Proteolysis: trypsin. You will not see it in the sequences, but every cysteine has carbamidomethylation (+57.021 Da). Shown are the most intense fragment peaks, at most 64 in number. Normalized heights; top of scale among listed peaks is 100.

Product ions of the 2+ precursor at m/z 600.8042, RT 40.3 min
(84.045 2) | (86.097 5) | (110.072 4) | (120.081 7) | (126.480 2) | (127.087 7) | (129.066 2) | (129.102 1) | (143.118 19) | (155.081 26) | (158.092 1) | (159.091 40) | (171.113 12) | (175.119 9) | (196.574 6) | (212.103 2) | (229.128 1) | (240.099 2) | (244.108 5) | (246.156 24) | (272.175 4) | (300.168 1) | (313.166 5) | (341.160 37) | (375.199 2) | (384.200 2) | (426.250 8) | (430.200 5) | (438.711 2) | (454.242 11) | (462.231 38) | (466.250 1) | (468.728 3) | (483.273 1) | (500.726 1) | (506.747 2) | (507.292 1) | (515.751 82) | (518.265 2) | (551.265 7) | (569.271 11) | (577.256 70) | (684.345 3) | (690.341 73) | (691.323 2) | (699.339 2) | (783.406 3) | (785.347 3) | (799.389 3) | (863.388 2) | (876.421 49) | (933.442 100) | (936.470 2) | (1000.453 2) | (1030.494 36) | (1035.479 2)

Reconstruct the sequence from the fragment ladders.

The precursor, m/z 600.8042 with charge state 2+, has neutral mass 1199.594 Da.

y series | from C-terminus | start H2O + H+ (19.018):
y1 175.119: +156.101 = R
y2 246.156: +71.037 = A
y3 375.199: +129.043 = E
y4 462.231: +87.032 = S
y5 577.256: +115.025 = D
y6 690.341: +113.085 = L/I
y7 876.421: +186.080 = W
y8 933.442: +57.021 = G
y9 1030.494: +97.052 = P
Remaining mass between the last y ion and MH+: 170.11 = perhaps A + V, or G + L/I (order unknown)

From these steps alone: [170.11 Da]PGWLDSEAR. Each L may be isoleucine.

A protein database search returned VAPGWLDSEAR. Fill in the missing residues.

170.11 = VA (calculated 170.106)
Its calculated mass is 1199.593 Da, and the precursor gives 1199.594.

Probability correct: 0.99
Peak labels: 175.12 is y1, 246.16 is y2, 375.20 is y3, 462.23 is y4, 577.26 is y5, 690.34 is y6, 876.42 is y7, 438.71 is y7++, 933.44 is y8, 1030.49 is y9, 515.75 is y9++, 551.27 is y10++, 171.11 is b2, 158.09 is y1-NH3, 229.13 is y2-NH3, 430.20 is y7-NH3++, 506.75 is y9-H2O++, 143.12 is a2, 127.09 is int(PG-CO), 155.08 is int(PG), 244.11 is int(GW), 272.18 is int(WL-CO), 300.17 is int(WL), 341.16 is int(PGW), 454.24 is int(PGWL), 569.27 is int(PGWLD), 84.05 is Imm-E-H2O, 86.10 is Imm-L/I, 159.09 is Imm-W